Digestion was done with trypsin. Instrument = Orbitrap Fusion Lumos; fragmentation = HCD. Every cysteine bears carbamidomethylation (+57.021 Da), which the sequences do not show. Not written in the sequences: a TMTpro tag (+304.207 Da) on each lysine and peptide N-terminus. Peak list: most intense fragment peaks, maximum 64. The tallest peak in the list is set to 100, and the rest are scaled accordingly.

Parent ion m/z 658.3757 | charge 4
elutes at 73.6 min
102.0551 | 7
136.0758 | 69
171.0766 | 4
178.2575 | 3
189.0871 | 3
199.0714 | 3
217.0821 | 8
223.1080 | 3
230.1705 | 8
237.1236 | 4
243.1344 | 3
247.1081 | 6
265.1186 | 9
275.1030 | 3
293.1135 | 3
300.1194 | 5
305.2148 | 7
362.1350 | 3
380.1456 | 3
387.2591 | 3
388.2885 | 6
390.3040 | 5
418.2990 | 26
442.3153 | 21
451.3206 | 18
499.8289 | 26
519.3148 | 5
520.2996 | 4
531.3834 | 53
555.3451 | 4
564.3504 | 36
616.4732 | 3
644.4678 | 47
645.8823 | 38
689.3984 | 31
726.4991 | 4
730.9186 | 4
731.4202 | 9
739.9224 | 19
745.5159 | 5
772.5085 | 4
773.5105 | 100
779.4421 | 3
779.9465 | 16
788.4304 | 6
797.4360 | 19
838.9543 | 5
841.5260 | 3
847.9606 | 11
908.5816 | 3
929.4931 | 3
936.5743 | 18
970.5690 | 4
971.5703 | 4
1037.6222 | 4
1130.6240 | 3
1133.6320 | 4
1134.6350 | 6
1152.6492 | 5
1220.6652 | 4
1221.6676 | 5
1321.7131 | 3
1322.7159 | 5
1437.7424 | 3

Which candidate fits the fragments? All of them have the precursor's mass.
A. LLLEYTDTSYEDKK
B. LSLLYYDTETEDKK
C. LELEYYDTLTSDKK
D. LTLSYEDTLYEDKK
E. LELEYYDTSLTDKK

The answer is A. The number of matched b and y ions is 17 for A, 5 for B, 4 for C, 6 for D and 4 for E.

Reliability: confident, 99%
Marked peaks: 102.0551: imm. E, 136.0758: imm. Y, 171.0766: int(TS-H2O), 189.0871: int(TS), 199.0714: int(TD-H2O), 217.0821: int(TD), 237.1236: int(YT-CO), 243.1344: int(LE), 247.1081: int(YT-H2O), 265.1186: int(YT), 275.1030: int(EY-H2O), 293.1135: int(EY), 305.2148: intact tag, 362.1350: int(YTD-H2O), 380.1456: int(YTD), 390.3040: a1, 418.2990: b1, 442.3153: y2(2+), 451.3206: y1, 499.8289: y3(2+), 531.3834: b2, 555.3451: y4-H2O(2+), 564.3504: y4(2+), 616.4732: a3, 644.4678: b3, 645.8823: y5(2+), 689.3984: y6(2+), 730.9186: y7-H2O(2+), 739.9224: y7(2+), 745.5159: a4, 773.5105: b4, 788.4304: y8-H2O(2+), 797.4360: y8(2+), 838.9543: y9-H2O(2+), 847.9606: y9(2+), 908.5816: a5, 929.4931: y10(2+), 936.5743: b5, 1037.6222: b6, 1134.6350: b7-H2O, 1152.6492: b7, 1322.7159: b9-H2O